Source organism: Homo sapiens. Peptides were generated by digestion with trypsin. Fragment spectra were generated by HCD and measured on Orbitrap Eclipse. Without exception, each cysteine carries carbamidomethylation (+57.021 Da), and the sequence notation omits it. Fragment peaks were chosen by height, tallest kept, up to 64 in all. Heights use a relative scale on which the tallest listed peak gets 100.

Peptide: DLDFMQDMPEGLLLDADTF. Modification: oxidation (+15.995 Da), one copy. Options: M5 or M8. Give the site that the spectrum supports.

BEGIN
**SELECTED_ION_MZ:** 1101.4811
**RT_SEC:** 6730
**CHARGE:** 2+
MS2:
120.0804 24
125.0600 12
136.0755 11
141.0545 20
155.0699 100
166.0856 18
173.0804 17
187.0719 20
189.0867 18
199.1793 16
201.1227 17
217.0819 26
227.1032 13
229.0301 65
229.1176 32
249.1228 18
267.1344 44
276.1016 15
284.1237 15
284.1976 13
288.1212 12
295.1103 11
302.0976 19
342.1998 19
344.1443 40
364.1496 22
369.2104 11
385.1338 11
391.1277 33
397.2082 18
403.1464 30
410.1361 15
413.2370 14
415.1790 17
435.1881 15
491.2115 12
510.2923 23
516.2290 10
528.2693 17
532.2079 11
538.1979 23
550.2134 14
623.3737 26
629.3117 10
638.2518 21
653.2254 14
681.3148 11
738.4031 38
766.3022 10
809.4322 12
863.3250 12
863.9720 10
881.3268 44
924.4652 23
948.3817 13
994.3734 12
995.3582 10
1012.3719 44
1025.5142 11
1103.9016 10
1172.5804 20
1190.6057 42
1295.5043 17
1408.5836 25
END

Judged by b5 at 638.2518, b6 at 766.3022 and b7 at 881.3268, the fit is to M5 and not to M8. The answer is M5, corresponding to DLDFM[Oxidation]QDMPEGLLLDADTF.

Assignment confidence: confident, 99%
Fragment assignments: 166.0856 is y1; 267.1344 is y2; 681.3148 is y6; 1190.6057 is y11; 229.1176 is b2; 344.1443 is b3; 491.2115 is b4; 638.2518 is b5; 766.3022 is b6; 881.3268 is b7; 1012.3719 is b8; 1295.5043 is b11; 1408.5836 is b12; 249.1228 is y2-H2O; 364.1496 is y3-H2O; 435.1881 is y4-H2O; 550.2134 is y5-H2O; 1172.5804 is y11-H2O; 863.3250 is b7-H2O; 994.3734 is b8-H2O; 995.3582 is b8-NH3; 201.1227 is a2; 284.1237 is int(PEG); 284.1976 is int(GLL); 302.0976 is int(DAD); 342.1998 is int(LLD); 391.1277 is int(M[Oxidation]QD); 397.2082 is int(PEGL); 403.1464 is int(DADT); 410.1361 is int(DFM[Oxidation]); 413.2370 is int(EGLL); 415.1790 is int(LDAD); 510.2923 is int(PEGLL); 538.1979 is int(DFM[Oxidation]Q); 623.3737 is int(PEGLLL); 120.0804 is imm. F